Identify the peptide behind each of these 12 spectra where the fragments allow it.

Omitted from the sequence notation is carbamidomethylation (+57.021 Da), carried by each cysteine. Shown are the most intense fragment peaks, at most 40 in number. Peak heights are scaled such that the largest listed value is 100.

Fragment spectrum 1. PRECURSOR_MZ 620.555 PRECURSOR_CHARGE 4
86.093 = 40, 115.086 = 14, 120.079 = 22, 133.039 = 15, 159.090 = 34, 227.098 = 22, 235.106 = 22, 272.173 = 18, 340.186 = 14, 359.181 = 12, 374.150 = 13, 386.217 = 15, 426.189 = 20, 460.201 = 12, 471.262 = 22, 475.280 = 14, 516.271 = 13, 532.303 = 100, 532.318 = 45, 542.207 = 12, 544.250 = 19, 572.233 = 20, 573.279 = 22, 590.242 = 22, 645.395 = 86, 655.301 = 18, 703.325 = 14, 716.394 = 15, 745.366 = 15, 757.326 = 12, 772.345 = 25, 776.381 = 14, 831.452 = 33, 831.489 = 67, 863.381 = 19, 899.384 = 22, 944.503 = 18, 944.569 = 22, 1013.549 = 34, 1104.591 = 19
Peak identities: 475.28 y4, 532.30 y5 +G, 645.40 y6 +L, 944.57 y8 +IW, 1104.59 y9 +C, 655.30 b8-H2O, 115.09 a2, 460.20 internal-CIW, 120.08 Imm-F, 159.09 Imm-W
Candidates, best first:
#1 AAEGGLSSPEFSELCIWLGSQIK, 60%
#2 something else, 40%

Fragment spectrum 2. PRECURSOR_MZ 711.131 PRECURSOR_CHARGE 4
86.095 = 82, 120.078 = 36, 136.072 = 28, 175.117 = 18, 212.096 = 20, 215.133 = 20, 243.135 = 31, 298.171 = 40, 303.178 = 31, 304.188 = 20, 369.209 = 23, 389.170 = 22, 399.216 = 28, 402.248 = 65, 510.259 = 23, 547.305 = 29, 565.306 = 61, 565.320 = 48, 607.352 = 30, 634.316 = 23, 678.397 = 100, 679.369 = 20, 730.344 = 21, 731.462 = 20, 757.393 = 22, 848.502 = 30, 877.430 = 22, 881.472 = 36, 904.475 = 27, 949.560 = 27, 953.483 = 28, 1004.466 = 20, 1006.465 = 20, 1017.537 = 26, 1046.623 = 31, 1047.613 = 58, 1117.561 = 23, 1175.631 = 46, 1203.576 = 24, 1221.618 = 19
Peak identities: 175.12 y1 +R, 303.18 y3 +GA, 402.25 y4 +V, 565.31 y5 +Y, 678.40 y6 +L, 848.50 y8 +GL, 949.56 y9 +T, 1175.63 y11 +EP, 634.32 b6, 1006.47 b9-H2O, 86.10 Imm-L/I, 120.08 Imm-F
Candidates, best first:
#1 FSQTGIQDFLTLTLTEPTGLLYVGAR, 90%

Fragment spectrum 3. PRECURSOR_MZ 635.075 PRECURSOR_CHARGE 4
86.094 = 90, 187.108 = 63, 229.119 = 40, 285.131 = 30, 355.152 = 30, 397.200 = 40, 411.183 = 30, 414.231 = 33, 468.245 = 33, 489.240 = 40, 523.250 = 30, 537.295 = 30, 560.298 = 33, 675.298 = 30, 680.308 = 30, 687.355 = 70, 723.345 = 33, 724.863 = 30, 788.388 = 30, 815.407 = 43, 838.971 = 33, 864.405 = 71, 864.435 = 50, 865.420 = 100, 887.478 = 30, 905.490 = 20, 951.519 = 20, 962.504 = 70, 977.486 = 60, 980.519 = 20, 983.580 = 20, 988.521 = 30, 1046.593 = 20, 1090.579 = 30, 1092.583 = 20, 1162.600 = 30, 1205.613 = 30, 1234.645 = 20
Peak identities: 687.36 y6, 815.41 y7 +Q, 1162.60 y10 +SLF, 397.20 b7 2+, 864.44 b8 +A, 977.49 b9 +L, 1090.58 b10 +L, 1205.61 b11 +D, 537.30 b10-NH3 2+, 86.09 Imm-L/I
Candidates, best first:
#1 LGQHIEDALLDVASLFQAGQHFK, 90%

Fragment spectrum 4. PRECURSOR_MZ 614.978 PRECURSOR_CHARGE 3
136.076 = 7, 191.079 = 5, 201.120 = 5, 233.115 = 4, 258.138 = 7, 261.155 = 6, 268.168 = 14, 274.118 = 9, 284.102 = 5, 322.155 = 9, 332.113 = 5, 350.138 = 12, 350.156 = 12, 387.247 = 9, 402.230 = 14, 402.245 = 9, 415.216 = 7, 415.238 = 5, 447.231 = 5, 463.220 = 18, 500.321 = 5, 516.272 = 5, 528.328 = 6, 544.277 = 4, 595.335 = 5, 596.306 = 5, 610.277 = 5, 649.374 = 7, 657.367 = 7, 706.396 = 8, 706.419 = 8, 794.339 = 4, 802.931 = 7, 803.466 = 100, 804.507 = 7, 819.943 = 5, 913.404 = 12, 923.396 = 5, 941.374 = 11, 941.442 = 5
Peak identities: 706.42 y6, 803.47 y7 +P, 402.23 y7 2+, 350.16 b2 +YW, 794.34 b6-H2O, 923.40 b7-H2O, 322.16 a2, 268.17 internal-PGL, 463.22 internal-LFSD, 136.08 Imm-Y
Candidates, best first:
#1 YWLFSDEVPGLFIEK, 60%
#2 something else, 40%

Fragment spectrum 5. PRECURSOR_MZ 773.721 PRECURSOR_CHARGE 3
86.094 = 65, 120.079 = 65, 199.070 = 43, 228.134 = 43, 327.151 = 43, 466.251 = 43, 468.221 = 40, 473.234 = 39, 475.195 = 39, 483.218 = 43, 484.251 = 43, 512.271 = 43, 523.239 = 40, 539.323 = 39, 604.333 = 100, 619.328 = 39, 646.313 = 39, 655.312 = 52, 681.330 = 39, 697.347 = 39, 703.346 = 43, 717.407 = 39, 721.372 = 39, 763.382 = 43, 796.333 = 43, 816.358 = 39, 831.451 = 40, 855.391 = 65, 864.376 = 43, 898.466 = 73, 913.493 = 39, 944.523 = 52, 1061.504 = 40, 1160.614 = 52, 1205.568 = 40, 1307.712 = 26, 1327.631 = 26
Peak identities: 604.33 y5, 717.41 y6 +I, 831.45 y7 +N, 944.52 y8 +L, 1160.61 y10 +SE, 697.35 b7, 483.22 b5-H2O, 512.27 internal-PVSDL, 86.09 Imm-L/I, 120.08 Imm-F
Candidates, best first:
#1 GESLNPVSDLFSELNISEIQK, 90%

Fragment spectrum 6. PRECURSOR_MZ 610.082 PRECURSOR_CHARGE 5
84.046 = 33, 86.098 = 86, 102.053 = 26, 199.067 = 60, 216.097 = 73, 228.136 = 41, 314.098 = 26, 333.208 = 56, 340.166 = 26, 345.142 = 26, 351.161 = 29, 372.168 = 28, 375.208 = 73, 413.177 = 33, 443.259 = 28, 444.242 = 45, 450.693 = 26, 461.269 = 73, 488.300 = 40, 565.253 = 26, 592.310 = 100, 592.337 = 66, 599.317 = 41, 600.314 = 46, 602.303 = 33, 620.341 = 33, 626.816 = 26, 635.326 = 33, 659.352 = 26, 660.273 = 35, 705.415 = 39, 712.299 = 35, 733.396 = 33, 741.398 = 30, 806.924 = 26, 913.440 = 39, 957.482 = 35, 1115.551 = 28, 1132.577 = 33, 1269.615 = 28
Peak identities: 333.21 y3 +SVK, 461.27 y4 +Q, 592.31 y5 +M, 1132.58 y10, 1269.62 y11 +H, 635.33 y11 2+, 741.40 y13 2+ +LV, 806.92 y14 2+ +M, 957.48 y17 2+ +ATE, 216.10 b2 +TN, 660.27 b6, 443.26 y4-H2O, 444.24 y4-NH3, 1115.55 y10-NH3, 626.82 y11-NH3 2+, 913.44 y16-NH3 2+, 345.14 internal-SEQ, 84.05 Imm-E-H2O, 86.10 Imm-L/I, 102.05 Imm-E
Candidates, best first:
#1 TNISDEESEQATEMLVHNAQNLMQSVK, 90%

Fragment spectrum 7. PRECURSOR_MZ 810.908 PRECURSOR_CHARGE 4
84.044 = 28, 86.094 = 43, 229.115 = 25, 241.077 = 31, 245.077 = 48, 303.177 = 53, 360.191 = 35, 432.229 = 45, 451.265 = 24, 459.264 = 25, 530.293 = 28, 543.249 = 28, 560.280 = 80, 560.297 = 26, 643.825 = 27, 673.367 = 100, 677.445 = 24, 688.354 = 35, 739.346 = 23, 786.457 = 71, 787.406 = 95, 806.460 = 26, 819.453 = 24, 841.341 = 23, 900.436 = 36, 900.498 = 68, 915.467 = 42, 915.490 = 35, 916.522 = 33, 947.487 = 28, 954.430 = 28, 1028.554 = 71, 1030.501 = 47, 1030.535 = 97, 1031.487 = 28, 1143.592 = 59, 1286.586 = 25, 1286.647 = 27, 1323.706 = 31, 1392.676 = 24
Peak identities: 451.27 y3 +YLR, 677.45 y5 +LL, 1323.71 y11, 841.34 b7, 1392.68 b12-H2O, 84.04 Imm-E-H2O, 86.09 Imm-L/I
Candidates, best first:
#1 HLDCNSNLLETIPPELAGMESLELLYLR, 60%
#2 something else, 40%

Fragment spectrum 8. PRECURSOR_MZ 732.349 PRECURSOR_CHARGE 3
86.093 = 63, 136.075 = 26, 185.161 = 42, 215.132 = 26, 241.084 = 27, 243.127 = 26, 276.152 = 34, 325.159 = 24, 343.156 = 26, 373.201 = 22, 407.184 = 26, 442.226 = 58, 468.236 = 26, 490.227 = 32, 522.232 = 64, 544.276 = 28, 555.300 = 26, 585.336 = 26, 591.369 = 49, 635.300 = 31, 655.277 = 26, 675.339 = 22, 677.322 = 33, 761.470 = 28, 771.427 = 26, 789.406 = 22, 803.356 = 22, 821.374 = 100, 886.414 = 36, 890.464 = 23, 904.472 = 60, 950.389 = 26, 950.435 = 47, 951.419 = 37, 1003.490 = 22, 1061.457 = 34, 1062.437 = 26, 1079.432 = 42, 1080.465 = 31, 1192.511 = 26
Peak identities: 276.15 y2 +EK, 635.30 y5 +LDM, 821.37 y7 +GE, 1079.43 y9 +EE, 442.23 b4, 555.30 b5 +L, 789.41 b7 +FS, 1003.49 b9 +DV, 803.36 y7-H2O, 886.41 b8-H2O, 185.16 a2, 343.16 internal-IND, 490.23 internal-NDLF, 86.09 Imm-L/I
Candidates, best first:
#1 VINDLFSDVLEEGELDMEK, 90%

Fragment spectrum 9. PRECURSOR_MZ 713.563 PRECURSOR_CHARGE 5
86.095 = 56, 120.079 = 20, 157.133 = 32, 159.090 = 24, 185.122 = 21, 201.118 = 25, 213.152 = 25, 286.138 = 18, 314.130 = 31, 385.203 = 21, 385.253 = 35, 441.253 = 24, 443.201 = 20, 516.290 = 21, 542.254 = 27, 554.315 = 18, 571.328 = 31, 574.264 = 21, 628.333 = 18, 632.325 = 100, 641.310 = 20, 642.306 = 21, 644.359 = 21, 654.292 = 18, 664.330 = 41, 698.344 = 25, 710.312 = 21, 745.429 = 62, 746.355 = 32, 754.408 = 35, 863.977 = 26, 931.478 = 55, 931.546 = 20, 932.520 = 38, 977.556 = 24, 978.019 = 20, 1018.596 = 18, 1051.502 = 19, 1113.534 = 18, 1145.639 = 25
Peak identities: 632.33 y5, 745.43 y6 +L, 1145.64 y9 +TLW, 628.33 y15 3+, 641.31 internal-PTDVEV, 86.10 Imm-L/I, 120.08 Imm-F, 159.09 Imm-W
Candidates, best first:
#1 GSIPTDVEVLPTETEIHNEPFLTLWLTQVER, 60%
#2 something else, 40%

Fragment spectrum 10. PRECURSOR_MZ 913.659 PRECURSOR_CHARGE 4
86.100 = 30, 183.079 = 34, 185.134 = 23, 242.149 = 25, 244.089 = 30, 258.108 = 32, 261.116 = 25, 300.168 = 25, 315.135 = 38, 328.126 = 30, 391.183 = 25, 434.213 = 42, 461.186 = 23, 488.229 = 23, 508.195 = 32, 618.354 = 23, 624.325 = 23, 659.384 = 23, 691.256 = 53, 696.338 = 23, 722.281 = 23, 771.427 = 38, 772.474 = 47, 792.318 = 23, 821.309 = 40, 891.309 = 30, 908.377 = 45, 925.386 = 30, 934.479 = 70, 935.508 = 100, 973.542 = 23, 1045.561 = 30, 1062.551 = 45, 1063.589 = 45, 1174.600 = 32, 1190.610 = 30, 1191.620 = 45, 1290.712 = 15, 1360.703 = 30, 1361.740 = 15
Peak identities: 1062.55 y8, 1190.61 y9 +Q, 315.14 b3 +AQD, 925.39 b7, 1045.56 y8-NH3, 183.08 b2-NH3, 722.28 b6-NH3
Candidates, best first:
#1 AQDFYNWPDESFDEMDSTLAVQQYIQQNIR, 60%
#2 something else, 40%

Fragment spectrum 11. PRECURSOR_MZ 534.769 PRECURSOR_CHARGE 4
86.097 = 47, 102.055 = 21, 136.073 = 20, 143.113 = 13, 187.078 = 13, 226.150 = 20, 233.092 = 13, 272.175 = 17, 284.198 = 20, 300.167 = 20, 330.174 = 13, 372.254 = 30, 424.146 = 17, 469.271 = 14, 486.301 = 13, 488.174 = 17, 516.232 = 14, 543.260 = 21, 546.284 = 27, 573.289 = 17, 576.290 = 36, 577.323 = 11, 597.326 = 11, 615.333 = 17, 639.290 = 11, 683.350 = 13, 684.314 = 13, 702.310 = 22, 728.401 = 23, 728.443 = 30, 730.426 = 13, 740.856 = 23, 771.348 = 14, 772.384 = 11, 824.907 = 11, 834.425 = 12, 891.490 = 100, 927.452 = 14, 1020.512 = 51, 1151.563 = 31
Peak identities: 372.25 y3 +PKK, 486.30 y4 +N, 728.44 y6 +LE, 891.49 y7 +Y, 1151.56 y9 +ME, 576.29 y9 2+, 683.35 y11 2+ +TL, 284.20 b3 +GII, 469.27 y4-NH3, 597.33 y5-H2O, 824.91 y14-H2O 2+, 272.18 internal-IW-CO, 300.17 internal-IW, 488.17 internal-WGED, 86.10 Imm-L/I, 102.06 Imm-E, 136.07 Imm-Y
Candidates, best first:
#1 GIIWGEDTLMEYLENPKK, 90%

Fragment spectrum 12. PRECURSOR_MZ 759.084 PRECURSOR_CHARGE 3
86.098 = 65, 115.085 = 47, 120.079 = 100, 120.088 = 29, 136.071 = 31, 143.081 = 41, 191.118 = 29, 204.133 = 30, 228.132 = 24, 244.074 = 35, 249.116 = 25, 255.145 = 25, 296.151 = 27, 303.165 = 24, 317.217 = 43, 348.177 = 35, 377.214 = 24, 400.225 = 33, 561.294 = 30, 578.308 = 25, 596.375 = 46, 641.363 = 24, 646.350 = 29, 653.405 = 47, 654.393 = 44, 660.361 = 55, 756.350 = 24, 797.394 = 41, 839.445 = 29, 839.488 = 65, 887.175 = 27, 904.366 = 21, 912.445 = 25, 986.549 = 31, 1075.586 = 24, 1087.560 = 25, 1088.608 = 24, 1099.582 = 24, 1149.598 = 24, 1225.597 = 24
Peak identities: 204.13 y2 +GK, 596.38 y6, 653.41 y7 +G, 839.49 y8 +W, 986.55 y9 +F, 400.23 b5, 1075.59 b11, 86.10 Imm-L/I, 120.08 Imm-F
Candidates, best first:
#1 AGASLVQLYTALTFWGPPVVGK, 90%

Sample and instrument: This one is from Homo sapiens. The digesting enzyme was trypsin. MS used: TripleTOF 5600.